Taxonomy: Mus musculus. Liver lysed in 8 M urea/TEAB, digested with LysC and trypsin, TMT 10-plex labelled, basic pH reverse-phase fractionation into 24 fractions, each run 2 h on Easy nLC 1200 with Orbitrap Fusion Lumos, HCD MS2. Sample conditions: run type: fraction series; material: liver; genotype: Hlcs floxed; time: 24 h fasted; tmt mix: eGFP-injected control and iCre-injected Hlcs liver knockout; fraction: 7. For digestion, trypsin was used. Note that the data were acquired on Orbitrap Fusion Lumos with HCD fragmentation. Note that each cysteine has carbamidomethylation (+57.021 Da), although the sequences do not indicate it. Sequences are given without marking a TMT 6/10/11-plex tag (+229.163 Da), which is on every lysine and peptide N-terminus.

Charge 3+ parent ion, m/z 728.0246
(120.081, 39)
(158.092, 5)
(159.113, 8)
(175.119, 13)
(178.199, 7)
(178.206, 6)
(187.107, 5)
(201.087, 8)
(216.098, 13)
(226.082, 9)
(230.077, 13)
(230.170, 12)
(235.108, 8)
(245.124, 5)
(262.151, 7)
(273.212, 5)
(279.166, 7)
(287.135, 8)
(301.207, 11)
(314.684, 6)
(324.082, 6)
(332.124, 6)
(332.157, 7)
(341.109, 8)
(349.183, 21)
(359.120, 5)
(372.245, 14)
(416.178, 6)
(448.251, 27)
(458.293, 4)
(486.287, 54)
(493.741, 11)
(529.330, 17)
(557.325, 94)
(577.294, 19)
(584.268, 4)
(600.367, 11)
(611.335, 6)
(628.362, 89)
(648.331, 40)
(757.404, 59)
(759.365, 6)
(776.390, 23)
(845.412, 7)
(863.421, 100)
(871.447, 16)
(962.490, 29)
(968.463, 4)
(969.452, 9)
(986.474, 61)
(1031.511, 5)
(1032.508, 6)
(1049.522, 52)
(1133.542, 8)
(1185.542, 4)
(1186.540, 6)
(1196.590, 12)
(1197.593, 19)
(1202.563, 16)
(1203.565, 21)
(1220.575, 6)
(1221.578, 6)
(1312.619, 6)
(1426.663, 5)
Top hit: AANAAENDFSVSQAEVSSR
Est. probability: 0.99
PTMs: only the fixed ones | Elemental formula: C87[13C]4H145N26[15N]O35 | Order not shown by the fragments: none
Annotated peaks: y1 +R (175.119), y2 +S (262.151), y3 +S (349.183), y4 +V (448.251), y5 +E (577.294), y6 +A (648.331), y7 +Q (776.390), y8 +S (863.421), y9 +V (962.490), y10 +S (1049.522), y11 +F (1196.590), b1 +A (301.207), b2 +A (372.245), b3 +N (486.287), b4 +A (557.325), b5 +A (628.362), b6 +E (757.404), b7 +N (871.447), b8 +D (986.474), b9 +F (1133.542), b10 +S (1220.575), y1-17 (158.092), y2-17 (245.124), y3-17 (332.157), y7-17 (759.365), y8-18 (845.412), y10-18 (1031.511), b5-17 (611.335), b8-18 (968.463), b8-17 (969.452), b10-18 (1202.563), a1 (273.212), a3 (458.293), a4 (529.330), a5 (600.367), internal SV-28 (159.113), internal SV (187.107), internal AE (201.087), internal SQ (216.098), internal ND (230.077), internal FS (235.108), internal SQA (287.135), internal END-18 (341.109), internal END (359.120), internal SQAE (416.178), immonium F (120.081), whole tag (230.170), y10-18 iso1 (1032.508), b10-18 iso1 (1203.565), b10 iso1 (1221.578)